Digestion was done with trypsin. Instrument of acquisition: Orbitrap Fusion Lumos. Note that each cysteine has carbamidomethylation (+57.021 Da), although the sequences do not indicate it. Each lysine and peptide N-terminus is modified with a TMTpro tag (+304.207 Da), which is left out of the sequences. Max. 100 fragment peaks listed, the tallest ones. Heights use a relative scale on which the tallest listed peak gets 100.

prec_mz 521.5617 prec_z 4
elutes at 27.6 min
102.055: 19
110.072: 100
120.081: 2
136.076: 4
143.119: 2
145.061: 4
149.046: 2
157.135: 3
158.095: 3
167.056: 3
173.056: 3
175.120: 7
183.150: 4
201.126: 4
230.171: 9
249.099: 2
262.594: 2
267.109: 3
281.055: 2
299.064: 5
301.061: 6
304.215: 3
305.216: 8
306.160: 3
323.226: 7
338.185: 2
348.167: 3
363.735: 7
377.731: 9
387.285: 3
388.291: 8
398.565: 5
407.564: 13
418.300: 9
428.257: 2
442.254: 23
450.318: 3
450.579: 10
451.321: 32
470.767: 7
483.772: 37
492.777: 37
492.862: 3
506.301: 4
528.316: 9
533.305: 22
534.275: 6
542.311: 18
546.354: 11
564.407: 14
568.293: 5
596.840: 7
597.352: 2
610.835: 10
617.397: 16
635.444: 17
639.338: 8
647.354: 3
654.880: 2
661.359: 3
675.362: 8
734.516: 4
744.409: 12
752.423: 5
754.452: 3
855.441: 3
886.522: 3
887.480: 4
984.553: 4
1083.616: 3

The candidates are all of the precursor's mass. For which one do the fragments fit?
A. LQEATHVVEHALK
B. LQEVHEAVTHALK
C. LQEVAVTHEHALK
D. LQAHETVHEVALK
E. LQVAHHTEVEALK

Answer: D, LQAHETVHEVALK. Matched ions (b and y): 9 for A, 5 for B, 5 for C, 18 for D and 7 for E.

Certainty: near certain
Assigned peaks: 110.072 H immonium, 492.777 b6++, 483.772 b6-H2O++, 451.321 y1, 442.254 b5++, 533.305 b7-H2O++, 102.055 E immonium, 542.311 b7++, 635.444 y3, 617.397 b3, 564.407 y2, 407.564 b8+++, 546.354 b2, 610.835 b8++, 450.579 b9+++, 418.300 b1, 377.731 b4++, 305.216 whole tag, 675.362 b9++, 734.516 y4, 984.553 b6, 201.126 int. TV, 1083.616 b7, 754.452 b4, 267.109 int. HE, 249.099 int. HE-H2O, 338.185 int. TVH